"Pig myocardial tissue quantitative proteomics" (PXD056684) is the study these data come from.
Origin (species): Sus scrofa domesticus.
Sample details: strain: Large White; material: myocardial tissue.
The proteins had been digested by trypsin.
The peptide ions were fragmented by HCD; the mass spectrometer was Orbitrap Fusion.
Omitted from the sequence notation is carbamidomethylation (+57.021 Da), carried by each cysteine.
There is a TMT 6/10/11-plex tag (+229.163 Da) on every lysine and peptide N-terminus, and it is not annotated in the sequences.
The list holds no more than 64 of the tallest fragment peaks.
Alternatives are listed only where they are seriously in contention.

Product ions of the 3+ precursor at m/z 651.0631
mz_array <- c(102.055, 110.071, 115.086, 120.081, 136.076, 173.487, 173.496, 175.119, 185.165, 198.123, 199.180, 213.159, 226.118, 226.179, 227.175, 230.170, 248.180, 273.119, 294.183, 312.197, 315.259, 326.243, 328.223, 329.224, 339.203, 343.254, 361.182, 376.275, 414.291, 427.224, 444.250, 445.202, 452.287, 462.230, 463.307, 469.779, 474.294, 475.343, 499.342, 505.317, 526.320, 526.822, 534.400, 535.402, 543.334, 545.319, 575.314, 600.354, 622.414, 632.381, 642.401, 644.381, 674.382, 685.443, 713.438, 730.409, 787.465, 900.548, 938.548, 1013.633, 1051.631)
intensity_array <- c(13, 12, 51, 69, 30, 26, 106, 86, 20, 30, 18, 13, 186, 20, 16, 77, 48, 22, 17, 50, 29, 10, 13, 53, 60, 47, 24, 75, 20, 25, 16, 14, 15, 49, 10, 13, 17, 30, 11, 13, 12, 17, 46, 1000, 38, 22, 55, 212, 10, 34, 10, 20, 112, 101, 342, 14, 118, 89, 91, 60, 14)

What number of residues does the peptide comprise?
16 residues.

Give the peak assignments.
175.12 = y1, 361.18 = y3, 462.23 = y4, 575.31 = y5, 674.38 = y6, 787.47 = y7, 900.55 = y8, 1013.63 = y9, 343.25 = b1, 414.29 = b2, 543.33 = b3, 600.35 = b4, 713.44 = b5, 938.55 = b7, 1051.63 = b8, 273.12 = y2-NH3, 445.20 = y4-NH3, 315.26 = a1, 685.44 = a5, 326.24 = int LIV, 339.20 = int IPQ, 452.29 = int IPQL, 102.06 = Imm-E, 230.17 = intact tag

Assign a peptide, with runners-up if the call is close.
1. IAEGIPQLLIVLTADR (0.99)

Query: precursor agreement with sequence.
A theoretical m/z of 651.0645 puts the error at -2.1 ppm.

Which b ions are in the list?
b1, b2, b3, b4, b5, b7 and b8.